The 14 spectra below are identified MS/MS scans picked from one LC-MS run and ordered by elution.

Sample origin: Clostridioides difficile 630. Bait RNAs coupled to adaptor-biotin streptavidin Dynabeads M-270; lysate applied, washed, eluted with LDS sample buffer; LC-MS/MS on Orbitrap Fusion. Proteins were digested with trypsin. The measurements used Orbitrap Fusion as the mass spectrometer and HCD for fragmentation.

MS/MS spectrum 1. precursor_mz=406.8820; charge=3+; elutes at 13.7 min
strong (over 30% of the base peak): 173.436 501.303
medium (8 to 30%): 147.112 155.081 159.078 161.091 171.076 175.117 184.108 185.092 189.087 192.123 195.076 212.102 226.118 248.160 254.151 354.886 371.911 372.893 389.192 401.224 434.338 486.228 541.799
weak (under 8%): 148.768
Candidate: STQTGDKPGVTK
How sure: high, 90%
Elemental formula: C50H87N15O20
Share of listed intensity explained: 38%
Bond coverage: 5 of 11
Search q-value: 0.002
Neutral mass: 1217.624 Da
Fragment matches: 147.11 = y1, 161.09 = a2, 171.08 = b2-H2O, 189.09 = b2, 248.16 = y2, 254.15 = int PGV, 401.22 = y8++, 501.30 = y5

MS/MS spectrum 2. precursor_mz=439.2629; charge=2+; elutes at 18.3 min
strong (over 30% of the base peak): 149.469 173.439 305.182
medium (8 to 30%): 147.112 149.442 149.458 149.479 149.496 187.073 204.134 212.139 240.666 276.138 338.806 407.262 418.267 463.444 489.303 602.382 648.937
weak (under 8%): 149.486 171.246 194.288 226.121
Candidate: M(+15.99)KIAITGK
How sure: very high, 99%
Elemental formula: C38H72N10O11S
Share of listed intensity explained: 39%
Bond coverage: 6 of 7
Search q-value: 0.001
Neutral mass: 876.511 Da
Fragment matches: 147.11 = y1, 204.13 = y2, 212.14 = b2-CH4SO, 276.14 = b2, 305.18 = y3, 407.26 = precursor-CH4SO++, 418.27 = y4, 489.30 = y5, 602.38 = y6

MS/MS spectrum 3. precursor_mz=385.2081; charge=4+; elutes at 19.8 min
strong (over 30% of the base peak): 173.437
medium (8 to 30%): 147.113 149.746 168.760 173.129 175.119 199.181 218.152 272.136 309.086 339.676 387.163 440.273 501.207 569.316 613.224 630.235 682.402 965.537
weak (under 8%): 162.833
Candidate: RDDNELLLEHRK
How sure: very high, 99%
Elemental formula: C64H108N22O22
Share of listed intensity explained: 38%
Bond coverage: 7 of 11
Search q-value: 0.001
Neutral mass: 1536.803 Da
Fragment matches: 147.11 = y1, 272.14 = b2, 387.16 = b3, 440.27 = y3, 501.21 = b4, 569.32 = y4, 613.22 = b5-NH3, 682.40 = y5

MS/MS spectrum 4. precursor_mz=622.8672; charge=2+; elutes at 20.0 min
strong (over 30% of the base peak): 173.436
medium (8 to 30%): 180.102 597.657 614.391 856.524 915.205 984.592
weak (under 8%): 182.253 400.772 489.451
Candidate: LM(+15.99)KIEPEKLK
How sure: high, 90%
Elemental formula: C56H101N13O16S
Share of listed intensity explained: 15%
Bond coverage: 3 of 9
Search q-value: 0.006
Neutral mass: 1243.720 Da
Fragment matches: 614.39 = y5, 856.52 = y7, 984.59 = y8

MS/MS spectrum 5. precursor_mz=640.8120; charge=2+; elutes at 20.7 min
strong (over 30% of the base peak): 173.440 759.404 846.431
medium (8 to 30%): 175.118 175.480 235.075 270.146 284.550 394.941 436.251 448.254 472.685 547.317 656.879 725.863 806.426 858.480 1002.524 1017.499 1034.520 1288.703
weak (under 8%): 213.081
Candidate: ISSM(+15.99)SPDVSVSR
How sure: high, 90%
Elemental formula: C51H89N15O21S
Share of listed intensity explained: 47%
Bond coverage: 5 of 11
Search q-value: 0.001
Neutral mass: 1279.609 Da
Fragment matches: 175.12 = y1, 235.08 = int SM(+15.99), 270.15 = b3-H2O, 448.25 = y4, 547.32 = y5, 759.40 = y7, 846.43 = y8

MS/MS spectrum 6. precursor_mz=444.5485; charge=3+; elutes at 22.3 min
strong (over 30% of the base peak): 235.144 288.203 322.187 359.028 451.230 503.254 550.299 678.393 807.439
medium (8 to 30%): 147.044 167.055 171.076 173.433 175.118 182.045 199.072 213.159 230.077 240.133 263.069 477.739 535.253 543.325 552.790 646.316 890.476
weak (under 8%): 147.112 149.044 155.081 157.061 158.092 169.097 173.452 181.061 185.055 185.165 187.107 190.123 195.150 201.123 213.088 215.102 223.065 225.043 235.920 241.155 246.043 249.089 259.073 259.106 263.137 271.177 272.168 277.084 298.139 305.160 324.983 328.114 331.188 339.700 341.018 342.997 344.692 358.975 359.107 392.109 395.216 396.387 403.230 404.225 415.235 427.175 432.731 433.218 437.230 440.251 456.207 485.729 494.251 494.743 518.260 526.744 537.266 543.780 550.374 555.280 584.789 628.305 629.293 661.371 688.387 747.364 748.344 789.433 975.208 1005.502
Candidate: YVDM(+15.99)EKVEFR
How sure: very high, 99%
Elemental formula: C59H90N14O19S
Share of listed intensity explained: 46%
Bond coverage: 9 of 9
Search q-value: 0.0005
Neutral mass: 1330.624 Da
Fragment matches: 158.09 = y1-NH3, 175.12 = y1, 235.14 = a2, 263.14 = b2, 305.16 = y2-NH3, 322.19 = y2, 331.19 = y5-NH3++, 339.70 = y5++, 392.11 = int DM(+15.99)E, 395.22 = y6-H2O++, 404.23 = y6++, 433.22 = y3-H2O, 451.23 = y3, 477.74 = y7++, 503.25 = y8-CH4SO++, 526.74 = y8-NH3++, 535.25 = y8++, 550.30 = y4, 552.79 = y9-CH4SO++, 584.79 = y9++, 661.37 = y5-NH3, 678.39 = y5, 807.44 = y6, 890.48 = y7-CH4SO, 1005.50 = y8-CH4SO

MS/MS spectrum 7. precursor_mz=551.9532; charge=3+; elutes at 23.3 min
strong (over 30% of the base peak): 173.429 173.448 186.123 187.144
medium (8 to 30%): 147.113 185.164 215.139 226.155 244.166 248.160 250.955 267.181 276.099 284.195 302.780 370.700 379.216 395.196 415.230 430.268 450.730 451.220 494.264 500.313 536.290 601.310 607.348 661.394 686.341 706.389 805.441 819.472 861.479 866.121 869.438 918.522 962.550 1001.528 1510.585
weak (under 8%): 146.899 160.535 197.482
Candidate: KAKEDNVDFIVM(+15.99)TK
How sure: high, 90%
Elemental formula: C72H120N18O24S
Share of listed intensity explained: 16%
Bond coverage: 8 of 13
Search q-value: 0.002
Neutral mass: 1652.838 Da
Fragment matches: 147.11 = y1, 248.16 = y2, 395.20 = y3, 430.27 = y4-CH4SO, 450.73 = b8++, 494.26 = y4, 607.35 = y5, 686.34 = b6, 805.44 = y7-CH4SO, 869.44 = y7

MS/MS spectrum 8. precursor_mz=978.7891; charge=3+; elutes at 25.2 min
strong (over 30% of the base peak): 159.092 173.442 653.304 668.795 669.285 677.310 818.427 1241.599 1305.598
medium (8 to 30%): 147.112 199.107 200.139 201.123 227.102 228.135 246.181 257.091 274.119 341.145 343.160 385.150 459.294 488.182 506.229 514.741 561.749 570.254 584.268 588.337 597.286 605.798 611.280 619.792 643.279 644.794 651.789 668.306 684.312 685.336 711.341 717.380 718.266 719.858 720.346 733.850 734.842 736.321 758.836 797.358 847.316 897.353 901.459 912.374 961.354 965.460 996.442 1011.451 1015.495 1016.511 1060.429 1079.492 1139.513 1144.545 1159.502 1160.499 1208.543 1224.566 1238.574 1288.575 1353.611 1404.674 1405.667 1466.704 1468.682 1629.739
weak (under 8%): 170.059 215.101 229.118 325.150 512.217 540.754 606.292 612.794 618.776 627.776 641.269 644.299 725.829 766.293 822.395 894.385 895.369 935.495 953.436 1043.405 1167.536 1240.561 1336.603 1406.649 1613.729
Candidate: WSEEHKDVQVDIYPENM(+15.99)TEENVVK
How sure: very high, 99%
Elemental formula: C127H192N32O46S
Share of listed intensity explained: 69%
Bond coverage: 18 of 23
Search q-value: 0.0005
Neutral mass: 2933.345 Da
Fragment matches: 147.11 = y1, 159.09 = immonium W, 199.11 = int PE-CO, 200.14 = int VQ-CO, 201.12 = int DI-CO, 215.10 = int DV, 227.10 = int PE, 228.14 = int VQ, 229.12 = int DI, 246.18 = y2, 274.12 = b2, 341.15 = int PEN, 343.16 = int DVQ, 385.15 = b3-H2O, 459.29 = y4, 488.18 = int PENM(+15.99), 506.23 = b8++, 561.75 = b9-NH3++, 570.25 = b9++, 588.34 = y5, 611.28 = b10-NH3++, 619.79 = b10++, 644.30 = y11-H2O++, 644.79 = y11-NH3++, 653.30 = y11++, 668.31 = b11-H2O++, 668.80 = b11-NH3++, 677.31 = b11++, 717.38 = y6, 725.83 = y12-H2O++, 733.85 = b12++, 734.84 = y12++, 797.36 = b6, 818.43 = y7, 894.39 = b7-H2O, 895.37 = b7-NH3, 901.46 = y8-CH4SO, 912.37 = b7, 953.44 = y16-H2O++, 965.46 = y8, 1011.45 = b8, 1079.49 = y9, 1139.51 = b9, 1144.55 = y10-CH4SO, 1208.54 = y10, 1238.57 = b10, 1241.60 = y11-CH4SO, 1288.58 = y11-NH3, 1305.60 = y11, 1336.60 = b11-NH3, 1353.61 = b11, 1466.70 = b12, 1468.68 = y12, 1629.74 = b13

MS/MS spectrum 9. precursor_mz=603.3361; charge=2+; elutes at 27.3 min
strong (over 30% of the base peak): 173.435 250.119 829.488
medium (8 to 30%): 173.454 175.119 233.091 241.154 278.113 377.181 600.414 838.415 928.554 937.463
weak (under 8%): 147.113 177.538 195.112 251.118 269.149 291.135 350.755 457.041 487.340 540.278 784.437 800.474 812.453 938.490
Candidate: NYVNDLLARK
How sure: very high, 99%
Elemental formula: C53H88N16O16
Share of listed intensity explained: 40%
Bond coverage: 5 of 9
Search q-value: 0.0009
Neutral mass: 1204.658 Da
Fragment matches: 147.11 = y1, 250.12 = a2, 278.11 = b2, 377.18 = b3, 487.34 = y4, 600.41 = y5, 812.45 = y7-NH3, 829.49 = y7, 928.55 = y8

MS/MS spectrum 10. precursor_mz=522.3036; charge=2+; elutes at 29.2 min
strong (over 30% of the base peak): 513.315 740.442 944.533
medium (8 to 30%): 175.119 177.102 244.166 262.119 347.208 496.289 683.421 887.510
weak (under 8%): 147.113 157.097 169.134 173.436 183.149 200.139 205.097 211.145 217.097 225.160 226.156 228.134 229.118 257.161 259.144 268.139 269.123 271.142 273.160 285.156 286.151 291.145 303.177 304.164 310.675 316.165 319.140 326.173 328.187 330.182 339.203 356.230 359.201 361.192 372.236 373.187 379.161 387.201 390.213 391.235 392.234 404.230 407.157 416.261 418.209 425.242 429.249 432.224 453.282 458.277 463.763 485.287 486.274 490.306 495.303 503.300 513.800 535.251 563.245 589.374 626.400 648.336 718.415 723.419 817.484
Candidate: VGFGGIPIQR
How sure: very high, 99%
Elemental formula: C48H78N14O12
Share of listed intensity explained: 71%
Bond coverage: 9 of 9
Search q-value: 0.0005
Neutral mass: 1042.593 Da
Fragment matches: 157.10 = b2, 175.12 = y1, 177.10 = int GF-CO, 183.15 = int IP-CO, 205.10 = int GF, 211.15 = int IP, 228.13 = int GGI, 262.12 = int GFG, 303.18 = y2, 304.16 = b3, 319.14 = int GFGG, 339.20 = int PIQ, 361.19 = b4, 390.21 = a5, 416.26 = y3, 418.21 = b5, 495.30 = y4-H2O, 496.29 = y4-NH3, 513.32 = y4, 626.40 = y5, 683.42 = y6, 723.42 = b8-H2O, 740.44 = y7, 887.51 = y8, 944.53 = y9

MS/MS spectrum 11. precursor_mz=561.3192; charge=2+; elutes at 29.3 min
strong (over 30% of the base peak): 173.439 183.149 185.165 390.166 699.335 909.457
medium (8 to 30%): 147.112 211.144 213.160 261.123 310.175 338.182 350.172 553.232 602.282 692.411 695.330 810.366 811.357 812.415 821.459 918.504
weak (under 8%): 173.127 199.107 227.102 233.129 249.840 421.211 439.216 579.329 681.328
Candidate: IVPLPYEYK
How sure: high, 90%
Elemental formula: C56H84N10O14
Share of listed intensity explained: 69%
Bond coverage: 7 of 8
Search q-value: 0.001
Neutral mass: 1120.624 Da
Fragment matches: 147.11 = y1, 183.15 = int PL-CO, 185.17 = a2, 211.14 = int PL, 213.16 = b2, 233.13 = int PY-CO, 261.12 = int PY, 310.18 = y2, 350.17 = y5++, 390.17 = int PYE, 421.21 = y3-H2O, 439.22 = y3, 602.28 = y4, 681.33 = y5-H2O, 699.34 = y5, 812.42 = y6, 909.46 = y7

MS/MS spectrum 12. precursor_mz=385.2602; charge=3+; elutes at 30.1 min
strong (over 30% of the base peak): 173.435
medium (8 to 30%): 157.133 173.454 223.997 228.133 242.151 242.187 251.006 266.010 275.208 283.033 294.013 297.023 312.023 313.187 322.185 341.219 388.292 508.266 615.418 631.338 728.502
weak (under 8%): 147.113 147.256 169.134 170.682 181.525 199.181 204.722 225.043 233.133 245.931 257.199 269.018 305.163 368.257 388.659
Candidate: IQAILNILKK
How sure: very high, 99%
Elemental formula: C54H100N14O13
Share of listed intensity explained: 19%
Bond coverage: 7 of 9
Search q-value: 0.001
Neutral mass: 1152.759 Da
Fragment matches: 147.11 = y1, 242.15 = b2, 257.20 = y2-H2O, 275.21 = y2, 313.19 = b3, 388.29 = y3, 615.42 = y5, 728.50 = y6

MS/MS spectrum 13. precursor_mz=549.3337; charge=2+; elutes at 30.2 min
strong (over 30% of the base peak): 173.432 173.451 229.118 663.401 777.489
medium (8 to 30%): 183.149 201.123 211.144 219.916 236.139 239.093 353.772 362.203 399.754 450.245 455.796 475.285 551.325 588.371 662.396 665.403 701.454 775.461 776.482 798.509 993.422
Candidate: LDAPILLTNK
How sure: very high, 99%
Elemental formula: C50H88N12O15
Share of listed intensity explained: 29%
Bond coverage: 6 of 9
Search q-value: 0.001
Neutral mass: 1096.653 Da
Fragment matches: 201.12 = a2, 229.12 = b2, 362.20 = y3, 399.75 = y7++, 475.29 = y4, 588.37 = y5, 701.45 = y6, 798.51 = y7

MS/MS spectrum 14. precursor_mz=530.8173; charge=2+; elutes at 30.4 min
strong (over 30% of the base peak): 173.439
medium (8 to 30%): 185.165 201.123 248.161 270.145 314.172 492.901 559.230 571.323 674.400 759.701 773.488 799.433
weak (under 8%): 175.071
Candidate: SSLVLEAITK
How sure: high, 90%
Elemental formula: C47H85N11O16
Share of listed intensity explained: 29%
Bond coverage: 4 of 9
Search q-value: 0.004
Neutral mass: 1059.620 Da
Fragment matches: 175.07 = b2, 248.16 = y2, 270.15 = b3-H2O, 314.17 = int LEA, 674.40 = y6, 773.49 = y7